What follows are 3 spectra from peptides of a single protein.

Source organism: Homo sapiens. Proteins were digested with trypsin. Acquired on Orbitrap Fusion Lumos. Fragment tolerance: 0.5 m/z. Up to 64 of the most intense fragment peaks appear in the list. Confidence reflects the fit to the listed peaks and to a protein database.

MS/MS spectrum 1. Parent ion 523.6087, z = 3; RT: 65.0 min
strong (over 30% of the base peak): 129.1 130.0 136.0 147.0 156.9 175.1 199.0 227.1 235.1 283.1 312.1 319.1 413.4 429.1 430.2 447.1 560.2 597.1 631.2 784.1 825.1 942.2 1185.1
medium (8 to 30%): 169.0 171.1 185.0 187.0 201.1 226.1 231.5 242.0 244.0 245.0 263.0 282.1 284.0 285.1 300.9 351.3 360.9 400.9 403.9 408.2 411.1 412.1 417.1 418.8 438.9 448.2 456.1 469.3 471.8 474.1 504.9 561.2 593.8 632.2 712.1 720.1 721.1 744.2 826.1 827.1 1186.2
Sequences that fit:
* HKLMEADIAIQGDK	confident
Identified fragments: 147.0 = y1 | 319.1 = y3 | 447.1 = y4 | 560.2 = y5 | 631.2 = y6 | 744.2 = y7 | 430.2 = y8++ | 413.4 = b7++ | 712.1 = b13++ | 129.1 = y1-H2O | 244.0 = y2-H2O | 245.0 = y2-NH3 | 448.2 = y4 iso1 | 561.2 = y5 iso1 | 632.2 = y6 iso1

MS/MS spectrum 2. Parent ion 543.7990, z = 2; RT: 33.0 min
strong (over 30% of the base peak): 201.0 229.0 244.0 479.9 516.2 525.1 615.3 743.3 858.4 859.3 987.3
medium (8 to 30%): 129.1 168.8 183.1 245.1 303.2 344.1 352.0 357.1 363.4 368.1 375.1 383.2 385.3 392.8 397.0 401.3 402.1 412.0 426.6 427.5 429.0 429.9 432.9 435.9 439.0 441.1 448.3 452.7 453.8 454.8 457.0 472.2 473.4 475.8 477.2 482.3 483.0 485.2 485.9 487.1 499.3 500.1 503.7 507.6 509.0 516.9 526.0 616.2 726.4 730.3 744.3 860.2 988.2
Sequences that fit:
* VEDQVNVRK	confident
Identified fragments: 303.2 = y2 | 402.1 = y3 | 516.2 = y4 | 615.3 = y5 | 743.3 = y6 | 858.4 = y7 | 987.3 = y8 | 229.0 = b2 | 344.1 = b3 | 472.2 = b4 | 129.1 = y1-H2O | 201.0 = a2 | 616.2 = y5 iso1 | 744.3 = y6 iso1 | 988.2 = y8 iso1

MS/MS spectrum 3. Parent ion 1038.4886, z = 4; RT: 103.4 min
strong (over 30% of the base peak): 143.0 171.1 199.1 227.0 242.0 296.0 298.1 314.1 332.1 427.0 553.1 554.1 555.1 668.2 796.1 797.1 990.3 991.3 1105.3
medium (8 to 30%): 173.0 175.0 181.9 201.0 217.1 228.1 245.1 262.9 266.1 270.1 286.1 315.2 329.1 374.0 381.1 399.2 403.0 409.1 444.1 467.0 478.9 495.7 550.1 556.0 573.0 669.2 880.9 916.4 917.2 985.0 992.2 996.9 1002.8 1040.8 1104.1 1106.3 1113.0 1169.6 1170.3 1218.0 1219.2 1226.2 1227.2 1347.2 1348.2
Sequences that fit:
* AVASEDM(ox)PESLPEAEQLLQQHAGIKDEIDGHQDSYQR	confident
Identified fragments: 175.0 = y1 | 553.1 = y4 | 668.2 = y5 | 796.1 = y6 | 467.0 = y7++ | 990.3 = y8 | 495.7 = y8++ | 1105.3 = y9 | 1347.2 = y11 | 880.9 = y15++ | 985.0 = y17++ | 1113.0 = y19++ | 1169.6 = y20++ | 1226.2 = y21++ | 171.1 = b2 | 242.0 = b3 | 329.1 = b4 | 573.0 = b6 | 286.1 = y2-NH3 | 555.1 = b6-H2O | 143.0 = a2 | 554.1 = y4 iso1 | 669.2 = y5 iso1 | 991.3 = y8 iso1 | 1106.3 = y9 iso1 | 1348.2 = y11 iso1

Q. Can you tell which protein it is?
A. Spectrin beta chain, erythrocytic (SPTB, P11277).